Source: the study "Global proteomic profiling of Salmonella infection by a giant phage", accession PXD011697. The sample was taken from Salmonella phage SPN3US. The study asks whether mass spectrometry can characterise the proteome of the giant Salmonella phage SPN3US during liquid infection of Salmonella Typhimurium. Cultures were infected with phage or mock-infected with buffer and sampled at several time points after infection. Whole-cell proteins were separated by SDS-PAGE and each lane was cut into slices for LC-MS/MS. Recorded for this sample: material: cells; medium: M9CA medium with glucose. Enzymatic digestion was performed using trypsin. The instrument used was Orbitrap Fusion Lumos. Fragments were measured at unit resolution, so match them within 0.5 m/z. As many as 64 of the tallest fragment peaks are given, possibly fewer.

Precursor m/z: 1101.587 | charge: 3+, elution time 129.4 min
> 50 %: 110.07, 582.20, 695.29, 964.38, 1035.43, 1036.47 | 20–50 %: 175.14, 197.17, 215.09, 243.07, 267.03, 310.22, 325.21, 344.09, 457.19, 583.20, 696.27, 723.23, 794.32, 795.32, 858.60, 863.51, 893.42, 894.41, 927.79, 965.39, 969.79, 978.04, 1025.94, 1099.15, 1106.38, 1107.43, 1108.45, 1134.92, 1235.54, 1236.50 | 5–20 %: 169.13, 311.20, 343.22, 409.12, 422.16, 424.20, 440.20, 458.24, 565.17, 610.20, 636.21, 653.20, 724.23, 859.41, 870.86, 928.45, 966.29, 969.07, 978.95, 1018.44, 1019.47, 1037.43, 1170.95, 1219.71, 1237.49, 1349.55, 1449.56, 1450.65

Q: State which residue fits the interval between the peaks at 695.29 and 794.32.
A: The residue matching the gap of 99.03 is valine (V), residue mass 99.07.

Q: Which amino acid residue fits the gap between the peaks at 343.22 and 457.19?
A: For a gap of 113.97, the match is asparagine (N), with residue mass 114.04.

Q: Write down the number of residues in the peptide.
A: The peptide is 29 residues long.

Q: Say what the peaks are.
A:
mz,ion
110.07,Imm-H
175.14,y1
215.09,b2
243.07,y3++
343.22,b3
440.20,b4-NH3
457.19,b4
458.24,b4 isotope
565.17,y4-NH3
582.20,y4
583.20,y4 isotope
636.21,b6-NH3
653.20,b6
695.29,y5
696.27,y5 isotope
794.32,y6
858.60,y15++
893.42,y7
927.79,b16++
964.38,y8
965.39,y8 isotope
969.07,b17-H2O++
978.04,b17++
1018.44,y9-NH3
1025.94,b18-NH3++ or b18-H2O++
1035.43,y9
1036.47,y9 isotope
1099.15,b19++
1106.38,y10
1134.92,b20++
1219.71,y21++
1235.54,y11
1449.56,y13
1450.65,y13 isotope

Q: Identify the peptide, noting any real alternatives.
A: LTQNPVLVHDDELIHETLEAAAVVLPYFR (confidence 0.99)

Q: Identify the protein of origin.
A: Uncharacterized protein (SPN3US_0052, G5DEE5), residues 22 to 50.